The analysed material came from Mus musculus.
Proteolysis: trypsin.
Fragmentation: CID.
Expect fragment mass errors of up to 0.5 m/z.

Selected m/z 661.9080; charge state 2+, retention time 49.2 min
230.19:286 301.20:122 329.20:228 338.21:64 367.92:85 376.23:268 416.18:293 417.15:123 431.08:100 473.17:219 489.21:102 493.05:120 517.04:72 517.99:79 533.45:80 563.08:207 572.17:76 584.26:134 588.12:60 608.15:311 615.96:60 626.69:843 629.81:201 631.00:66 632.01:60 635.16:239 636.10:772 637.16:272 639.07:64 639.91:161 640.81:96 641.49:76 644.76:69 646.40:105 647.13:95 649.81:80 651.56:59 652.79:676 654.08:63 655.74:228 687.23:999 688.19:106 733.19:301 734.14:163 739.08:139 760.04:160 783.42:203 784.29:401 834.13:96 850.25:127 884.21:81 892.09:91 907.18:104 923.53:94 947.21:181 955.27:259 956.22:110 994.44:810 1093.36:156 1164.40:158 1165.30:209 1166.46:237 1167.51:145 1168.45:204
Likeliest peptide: (+229.16)-VSGYPTLK(+229.16) 0.50; (+229.16)-VSGYPTIK(+229.16) 0.50
I/L variants: identical fragment masses.
Fragment annotation (best match): 376.23: y1 | 489.21: y2 | 687.23: y4 | 850.25: y5 | 907.18: y6 | 994.44: y7 | 329.20: b1 | 416.18: b2 | 473.17: b3 | 636.10: b4 | 733.19: b5 | 572.17: y3-H2O | 301.20: a1 | 652.79: precursor-H2O++ | 637.16: b4 13C | 688.19: y4 13C | 734.14: b5 13C